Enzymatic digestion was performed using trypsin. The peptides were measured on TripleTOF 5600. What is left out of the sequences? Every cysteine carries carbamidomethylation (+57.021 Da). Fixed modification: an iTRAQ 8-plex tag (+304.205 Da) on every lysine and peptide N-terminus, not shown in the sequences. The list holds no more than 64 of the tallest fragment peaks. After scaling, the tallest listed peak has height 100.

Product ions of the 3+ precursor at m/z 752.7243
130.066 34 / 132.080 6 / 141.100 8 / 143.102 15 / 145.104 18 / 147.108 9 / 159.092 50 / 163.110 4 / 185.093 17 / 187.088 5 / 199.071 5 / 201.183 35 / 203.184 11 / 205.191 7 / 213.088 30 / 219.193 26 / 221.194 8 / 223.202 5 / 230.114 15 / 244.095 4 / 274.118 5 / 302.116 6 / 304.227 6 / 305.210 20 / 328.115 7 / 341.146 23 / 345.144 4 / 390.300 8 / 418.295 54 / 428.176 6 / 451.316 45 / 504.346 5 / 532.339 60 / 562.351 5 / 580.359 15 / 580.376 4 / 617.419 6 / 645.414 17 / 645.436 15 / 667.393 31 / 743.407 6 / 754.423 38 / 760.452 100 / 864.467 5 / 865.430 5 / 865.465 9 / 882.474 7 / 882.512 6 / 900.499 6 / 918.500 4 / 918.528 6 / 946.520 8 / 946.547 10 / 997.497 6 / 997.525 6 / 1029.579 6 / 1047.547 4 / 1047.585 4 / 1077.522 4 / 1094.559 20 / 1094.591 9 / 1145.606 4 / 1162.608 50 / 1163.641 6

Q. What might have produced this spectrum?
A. LNLDWTDPDQSSEK (secure, 99%)

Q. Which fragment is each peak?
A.
| m/z | ion |
|---|---|
| 451.316 | y_1 |
| 580.359 | y_2 |
| 667.393 | y_3 |
| 754.423 | y_4 |
| 882.474 | y_5 |
| 997.497 | y_6 |
| 1094.559 | y_7 |
| 418.295 | b_1 |
| 532.339 | b_2 |
| 645.414 | b_3 |
| 760.452 | b_4 |
| 946.520 | b_5 |
| 1047.585 | b_6 |
| 1162.608 | b_7 |
| 562.351 | y_2-H2O |
| 864.467 | y_5-H2O |
| 865.465 | y_5-NH3 |
| 1077.522 | y_7-NH3 |
| 1029.579 | b_6-H2O |
| 390.300 | a_1 |
| 504.346 | a_2 |
| 617.419 | a_3 |
| 918.528 | a_5 |
| 185.093 | int(DP-CO) |
| 213.088 | int(DP) |
| 328.115 | int(DPD) |
| 341.146 | int(PDQ) |
| 428.176 | int(PDQS) |
| 159.092 | immonium W |
| 305.210 | tag ion |